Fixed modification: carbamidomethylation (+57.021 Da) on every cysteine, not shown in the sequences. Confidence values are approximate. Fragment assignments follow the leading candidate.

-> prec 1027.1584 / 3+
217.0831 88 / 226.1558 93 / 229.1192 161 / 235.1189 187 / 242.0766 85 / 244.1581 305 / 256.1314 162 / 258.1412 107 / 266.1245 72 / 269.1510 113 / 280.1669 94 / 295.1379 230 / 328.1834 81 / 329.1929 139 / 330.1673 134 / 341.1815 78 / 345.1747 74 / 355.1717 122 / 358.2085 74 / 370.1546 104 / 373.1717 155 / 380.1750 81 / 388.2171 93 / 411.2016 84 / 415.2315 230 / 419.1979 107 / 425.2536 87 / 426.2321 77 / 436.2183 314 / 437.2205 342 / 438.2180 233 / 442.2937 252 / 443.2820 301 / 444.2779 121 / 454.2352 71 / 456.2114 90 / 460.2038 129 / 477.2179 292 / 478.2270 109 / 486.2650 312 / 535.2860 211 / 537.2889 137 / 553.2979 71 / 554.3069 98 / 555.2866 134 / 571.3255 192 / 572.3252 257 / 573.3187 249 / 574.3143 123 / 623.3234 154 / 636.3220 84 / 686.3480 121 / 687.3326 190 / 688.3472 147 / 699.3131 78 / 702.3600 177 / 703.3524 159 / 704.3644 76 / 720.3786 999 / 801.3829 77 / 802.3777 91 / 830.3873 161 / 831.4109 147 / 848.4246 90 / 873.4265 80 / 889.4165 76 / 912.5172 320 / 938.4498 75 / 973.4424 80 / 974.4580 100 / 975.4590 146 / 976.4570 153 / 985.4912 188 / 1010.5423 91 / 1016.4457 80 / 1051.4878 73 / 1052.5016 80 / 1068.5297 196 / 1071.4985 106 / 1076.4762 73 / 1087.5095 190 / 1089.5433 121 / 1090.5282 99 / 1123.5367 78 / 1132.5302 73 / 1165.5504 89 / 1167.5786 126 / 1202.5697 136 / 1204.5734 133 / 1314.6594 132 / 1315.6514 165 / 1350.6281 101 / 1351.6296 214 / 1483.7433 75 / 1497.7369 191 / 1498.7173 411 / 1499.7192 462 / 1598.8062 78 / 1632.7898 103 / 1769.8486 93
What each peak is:
226.1558 y2-H2O
341.1815 y3-NH3
358.2085 y3
415.2315 y4
486.2650 y5
555.2866 b6-H2O
623.3234 y6
703.3524 y7-NH3
720.3786 y7
831.4109 y8-NH3
848.4246 y8
974.4580 b17²⁺
985.4912 y9
1068.5297 y10-CH4SO
1132.5302 y10
1314.6594 y12-CH4SO
1315.6514 y12-CH4SO 13C
1497.7369 b14-H2O
Assignment: TVLDSGISELMTHMWFVM(+15.99)HQPHAGNPK
Posterior probability: 0.85
Runners-up: something unlisted (0.15)
Modified residues: oxidation on M18
Chemical formula: C136H207N37O39S3
Calculated mass: 3078.4514 Da
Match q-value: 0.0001
Protein match: Alpha-crystallin A chain (Cryaa, P24622)
Position in protein: 55-81
Stretches of unproven order: T1-V17, N25-K27

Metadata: The biological source of the sample is Mus musculus. The study asks how diabetes changes the retinal proteome and O-glycoproteome in mice. Retinas from streptozotocin-induced diabetic and vehicle-treated control mice were taken 12 weeks after injection and analysed by global GeLC-MS/MS proteomics, with a separate O-glycan enriched workflow. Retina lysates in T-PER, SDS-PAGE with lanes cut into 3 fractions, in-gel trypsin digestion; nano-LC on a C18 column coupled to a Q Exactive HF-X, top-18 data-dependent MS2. Conditions of this sample: strain: C57BL/6J; material: retina; extract: global proteome (no glycan enrichment). Cleaved with trypsin.